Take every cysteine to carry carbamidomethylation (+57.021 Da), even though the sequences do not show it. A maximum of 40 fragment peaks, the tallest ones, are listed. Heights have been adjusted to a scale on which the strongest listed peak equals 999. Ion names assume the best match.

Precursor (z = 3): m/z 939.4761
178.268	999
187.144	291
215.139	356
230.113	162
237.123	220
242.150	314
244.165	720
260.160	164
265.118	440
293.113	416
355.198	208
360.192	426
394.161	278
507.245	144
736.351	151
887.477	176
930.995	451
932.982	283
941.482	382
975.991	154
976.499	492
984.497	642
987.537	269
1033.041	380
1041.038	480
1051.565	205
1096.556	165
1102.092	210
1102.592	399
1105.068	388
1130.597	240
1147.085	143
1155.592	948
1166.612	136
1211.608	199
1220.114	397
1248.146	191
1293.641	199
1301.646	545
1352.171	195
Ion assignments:
a2: 187.144
b2: 215.139
internal TQ: 230.113
internal TY-CO: 237.123
internal QI: 242.150
y2: 244.165
internal TY: 265.118
internal YE: 293.113
y3-H2O: 355.198
b3-H2O: 360.192
internal TYE: 394.161
b4: 507.245
b6: 736.351
y17-NH3++: 975.991
y17++: 984.497
y18++: 1041.038
y19-NH3++: 1096.556
y19++: 1105.068
y20-NH3++: 1147.085
y20++: 1155.592
y21-NH3++: 1211.608
y21++: 1220.114
y22++: 1301.646
y23++: 1352.171
Best candidate: ITYETQISP(ox)RPQPESVSCILQEPK, unlikely; or ITYETQISPRPQP(ox)ESVSCILQEPK, unlikely; or ITYETQISPRP(ox)QPESVSCILQEPK, unlikely
The doubt is over which residue is modified.
Precursor neutral mass: 2815.406 Da

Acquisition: Sample from Homo sapiens. Crosslinking mass spectrometry was used to map how the IKKbeta kinase docks to a peptide from the disordered C-terminal region of IkBalpha that carries a YDDX motif. Monomeric IKKbeta mixed with the IkB peptide was crosslinked with either EDC or BS3, in replicates. The sample: material: recombinant IKKbeta with IkBalpha peptide. The peptides result from digestion with trypsin. Instrument: Orbitrap Fusion Lumos.